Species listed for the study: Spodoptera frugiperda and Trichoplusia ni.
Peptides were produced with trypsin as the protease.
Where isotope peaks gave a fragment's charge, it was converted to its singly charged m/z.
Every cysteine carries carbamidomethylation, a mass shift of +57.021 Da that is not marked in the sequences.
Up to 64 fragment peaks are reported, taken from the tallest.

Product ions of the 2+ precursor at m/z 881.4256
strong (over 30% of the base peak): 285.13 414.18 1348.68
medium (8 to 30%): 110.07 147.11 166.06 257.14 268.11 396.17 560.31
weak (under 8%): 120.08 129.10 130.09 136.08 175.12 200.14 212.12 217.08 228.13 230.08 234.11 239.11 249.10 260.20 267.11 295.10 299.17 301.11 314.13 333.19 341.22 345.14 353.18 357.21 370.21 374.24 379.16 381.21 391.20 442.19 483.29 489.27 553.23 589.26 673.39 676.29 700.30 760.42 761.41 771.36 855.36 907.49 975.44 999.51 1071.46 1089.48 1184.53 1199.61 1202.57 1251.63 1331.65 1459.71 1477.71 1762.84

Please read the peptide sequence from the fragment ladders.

The precursor sits at m/z 881.4256 with charge 2+, so the neutral mass is 1760.837 Da.

y ions, from the C-terminus, starting at water plus a proton (19.018):
y1 147.11: +128.09 = K
y2 260.20: +113.09 = L/I
y3 374.24: +114.04 = N
y4 489.27: +115.03 = D
y5 560.31: +71.04 = A
y6 673.39: +113.08 = L/I
y7 760.42: +87.03 = S
y8 907.49: +147.07 = F
y? 1251.63: +344.14 = an unassigned stretch
y? 1348.68: +97.05 = P
y? 1477.71: +129.03 = E
From the last y ion to the intact peptide (MH+): 284.13 = maybe F + H; order not shown

b series, N-terminal residue first, counted from a proton (1.007):
b2 285.13: +284.12 = maybe F + H; order not shown
b3 414.18: +129.05 = E
b? 855.36: +441.18 = an unassigned stretch
b? 1089.48: +234.12 = maybe A + Y, or F + S, or H + P; order not shown

Reading, N- to C-terminus: (284.12 Da)EP(344.14 Da)FSLADNLK (unresolved stretches are given as masses). Read L as L or I.

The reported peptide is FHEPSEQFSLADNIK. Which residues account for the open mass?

The gap of 284.12 is FH, calculated 284.127.
The gap of 344.14 is SEQ, calculated 344.133.
Calculated mass 1760.837 Da; observed 1760.837 Da.

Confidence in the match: confident
Marked peaks: 147.11: y1, 260.20: y2, 374.24: y3, 489.27: y4, 560.31: y5, 673.39: y6, 760.42: y7, 907.49: y8, 1251.63: y11, 1348.68: y12, 1477.71: y13, 285.13: b2, 414.18: b3, 855.36: b7, 1089.48: b9, 129.10: y1-H2O, 130.09: y1-NH3, 357.21: y3-NH3, 1331.65: y12-NH3, 1459.71: y13-H2O, 396.17: b3-H2O, 1071.46: b9-H2O, 1184.53: b10-H2O, 257.14: a2, 200.14: internal NI-CO, 217.08: internal SE, 228.13: internal NI, 230.08: internal DN, 239.11: internal HE-CO, 249.10: internal HE-H2O, 267.11: internal HE, 301.11: internal ADN, 314.13: internal EPS, 345.14: internal SEQ, 442.19: internal PSEQ, 589.26: internal PSEQF, 676.29: internal PSEQFS, 110.07: immonium H, 120.08: immonium F